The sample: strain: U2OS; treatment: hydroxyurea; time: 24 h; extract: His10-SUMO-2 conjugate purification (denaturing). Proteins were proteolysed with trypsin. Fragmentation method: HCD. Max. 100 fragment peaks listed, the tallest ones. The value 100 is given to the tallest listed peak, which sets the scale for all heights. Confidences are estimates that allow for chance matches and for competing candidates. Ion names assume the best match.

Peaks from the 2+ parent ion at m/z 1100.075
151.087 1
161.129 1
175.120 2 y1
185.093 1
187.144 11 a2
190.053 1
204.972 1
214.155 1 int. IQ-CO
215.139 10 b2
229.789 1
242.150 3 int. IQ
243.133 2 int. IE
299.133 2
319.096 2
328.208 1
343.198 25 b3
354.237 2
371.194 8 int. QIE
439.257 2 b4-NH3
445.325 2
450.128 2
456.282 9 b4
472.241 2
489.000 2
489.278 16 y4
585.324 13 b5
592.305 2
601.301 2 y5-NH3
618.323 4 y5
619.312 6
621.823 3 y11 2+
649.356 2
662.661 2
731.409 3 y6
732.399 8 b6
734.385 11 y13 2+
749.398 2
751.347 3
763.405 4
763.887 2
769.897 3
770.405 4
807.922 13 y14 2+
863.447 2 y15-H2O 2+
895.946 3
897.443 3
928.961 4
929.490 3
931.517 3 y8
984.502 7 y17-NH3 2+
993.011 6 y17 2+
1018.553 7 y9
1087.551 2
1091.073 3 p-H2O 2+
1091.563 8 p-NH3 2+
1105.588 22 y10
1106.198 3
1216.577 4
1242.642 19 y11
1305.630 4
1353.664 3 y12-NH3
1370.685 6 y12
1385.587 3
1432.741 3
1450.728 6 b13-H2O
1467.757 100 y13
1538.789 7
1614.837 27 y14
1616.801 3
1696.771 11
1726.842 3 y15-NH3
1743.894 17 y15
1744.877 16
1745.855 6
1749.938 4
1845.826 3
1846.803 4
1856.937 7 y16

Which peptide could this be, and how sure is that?
TIQIEFPQHSSSLLESLNR (prob. 99%)

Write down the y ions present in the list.
y1, y4, y5, y6, y8, y9, y10, y11, y12, y13, y14, y15, y16 and y17.